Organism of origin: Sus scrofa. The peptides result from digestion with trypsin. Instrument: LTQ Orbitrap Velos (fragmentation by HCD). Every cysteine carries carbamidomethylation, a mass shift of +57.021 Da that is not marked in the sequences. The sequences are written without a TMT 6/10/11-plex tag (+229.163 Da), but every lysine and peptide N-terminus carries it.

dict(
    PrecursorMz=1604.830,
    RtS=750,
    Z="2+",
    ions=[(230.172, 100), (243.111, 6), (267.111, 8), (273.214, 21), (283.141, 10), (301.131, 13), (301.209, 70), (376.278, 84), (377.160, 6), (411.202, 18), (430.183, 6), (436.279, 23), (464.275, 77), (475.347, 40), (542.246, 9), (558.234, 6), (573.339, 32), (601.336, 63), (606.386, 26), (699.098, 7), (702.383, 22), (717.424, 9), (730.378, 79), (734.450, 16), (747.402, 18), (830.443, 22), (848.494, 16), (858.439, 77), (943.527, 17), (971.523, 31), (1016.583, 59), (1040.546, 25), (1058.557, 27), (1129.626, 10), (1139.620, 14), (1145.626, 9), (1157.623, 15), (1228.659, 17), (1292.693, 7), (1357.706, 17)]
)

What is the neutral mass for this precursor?
3207.645 Da, obtained as 2 × (m/z − 1.00728).

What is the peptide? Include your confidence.
#1 AYHEQLSVAEITNACFEPANQMVK (confidence 99%)

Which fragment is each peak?
376.28 -> y1, 475.35 -> y2, 606.39 -> y3, 734.45 -> y4, 848.49 -> y5, 1016.58 -> y7, 1145.63 -> y8, 1292.69 -> y9, 301.21 -> b1, 464.28 -> b2, 601.34 -> b3, 730.38 -> b4, 858.44 -> b5, 971.52 -> b6, 1058.56 -> b7, 1157.62 -> b8, 1228.66 -> b9, 1357.71 -> b10, 717.42 -> y4-NH3, 1040.55 -> b7-H2O, 1139.62 -> b8-H2O, 273.21 -> a1, 436.28 -> a2, 573.34 -> a3, 702.38 -> a4, 830.44 -> a5, 943.53 -> a6, 1129.63 -> a8, 243.11 -> internal NQ, 267.11 -> internal HE, 283.14 -> internal PAN, 301.13 -> internal YH, 411.20 -> internal PANQ, 542.25 -> internal PANQM, 558.23 -> internal YHEQ, 230.17 -> tag ion

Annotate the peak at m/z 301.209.
That's b1 at m/z 301.209, in other words the first residue (A), charge 1+.

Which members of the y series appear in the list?
y1, y2, y3, y4, y5, y7, y8 and y9.

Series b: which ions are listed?
b1, b2, b3, b4, b5, b6, b7, b8, b9 and b10.

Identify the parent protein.
Tubulin alpha-1A chain (TUBA1A, P02550), residues 281 to 304 (other genes whose proteins hold it: 44).